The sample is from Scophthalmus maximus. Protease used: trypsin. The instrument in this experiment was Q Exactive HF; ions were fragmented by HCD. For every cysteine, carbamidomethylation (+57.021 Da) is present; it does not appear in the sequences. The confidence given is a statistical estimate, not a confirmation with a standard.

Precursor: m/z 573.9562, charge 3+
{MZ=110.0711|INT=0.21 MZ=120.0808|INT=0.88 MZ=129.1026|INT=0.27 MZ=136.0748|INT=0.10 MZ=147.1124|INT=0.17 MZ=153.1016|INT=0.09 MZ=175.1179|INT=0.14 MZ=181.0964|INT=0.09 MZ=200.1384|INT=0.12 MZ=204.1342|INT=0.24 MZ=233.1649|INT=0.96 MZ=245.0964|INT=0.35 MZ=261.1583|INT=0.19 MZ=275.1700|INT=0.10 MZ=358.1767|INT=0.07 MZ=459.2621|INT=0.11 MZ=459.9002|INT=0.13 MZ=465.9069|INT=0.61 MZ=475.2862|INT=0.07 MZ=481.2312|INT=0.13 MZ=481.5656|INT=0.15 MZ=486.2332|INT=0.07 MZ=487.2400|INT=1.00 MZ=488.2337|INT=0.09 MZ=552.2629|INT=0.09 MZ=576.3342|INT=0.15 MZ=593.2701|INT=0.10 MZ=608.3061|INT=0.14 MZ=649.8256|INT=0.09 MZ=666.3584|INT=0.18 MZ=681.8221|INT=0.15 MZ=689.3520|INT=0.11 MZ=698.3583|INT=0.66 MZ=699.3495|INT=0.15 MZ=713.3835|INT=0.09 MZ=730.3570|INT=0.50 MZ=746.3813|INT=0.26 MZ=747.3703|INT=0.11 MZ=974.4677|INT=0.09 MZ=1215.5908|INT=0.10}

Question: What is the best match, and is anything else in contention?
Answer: LFPM(ox)IQNM(ox)HTSLAGK
Assignment confidence: secure
Competing matches: n/a

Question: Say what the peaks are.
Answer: imm(H) (110.0711); imm(F) (120.0808); y1-H2O (129.1026); y1 (147.1124); y2 (204.1342); a2 (233.1649); internal PM(ox) (245.0964); b2 (261.1583); y3 (275.1700); internal PM(ox)I (358.1767); y5 (475.2862); internal PM(ox)IQ (486.2332); b4-H2O (487.2400); y6 (576.3342); y11++ (608.3061); y12-CH4SO++ (649.8256); y12++ (681.8221); y7 (713.3835); y13++ (730.3570); b6 (746.3813); y9 (974.4677); y11 (1215.5908)